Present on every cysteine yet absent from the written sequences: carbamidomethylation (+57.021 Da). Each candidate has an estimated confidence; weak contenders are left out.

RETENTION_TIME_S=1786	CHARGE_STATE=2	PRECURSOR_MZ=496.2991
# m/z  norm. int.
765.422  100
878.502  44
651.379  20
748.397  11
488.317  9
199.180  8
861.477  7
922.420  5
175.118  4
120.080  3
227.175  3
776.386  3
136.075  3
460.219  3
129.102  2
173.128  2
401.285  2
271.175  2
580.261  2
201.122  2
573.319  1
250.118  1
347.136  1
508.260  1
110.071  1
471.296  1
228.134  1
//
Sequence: ILNYSLIR
Match probability: 99%
Elemental formula: C46H78N12O12
Calculated monoisotopic mass: 990.5862 Da
Precursor mass error: -2.6 ppm
Cleavages seen: 6 of 7
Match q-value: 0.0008
Measured neutral mass: 990.584 Da
Order taken from the database: none
Interpreted peaks:
mz,ion
136.075,immonium Y
173.128,int(SL-CO)
175.118,y1+
199.180,a2+
201.122,int(SL)
227.175,b2+
228.134,int(LN)
271.175,y2-NH3+
401.285,y3+
471.296,y4-NH3+
488.317,y4+
651.379,y5+
748.397,y6-NH3+
765.422,y6+
861.477,y7-NH3+
878.502,y7+

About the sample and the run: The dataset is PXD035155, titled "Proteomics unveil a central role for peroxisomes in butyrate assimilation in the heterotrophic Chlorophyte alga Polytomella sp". The sample comes from Polytomella sp. SAG 198.80. Total cell proteins stacked in 12% SDS-PAGE, in-gel trypsin digestion; nanoLC-MS/MS on Ultimate 3000 RSLCnano with C18 column (80 min gradient) and Q Exactive HF; label-free MS1 quantification. The peptides result from digestion with trypsin. Measured on Q Exactive HF.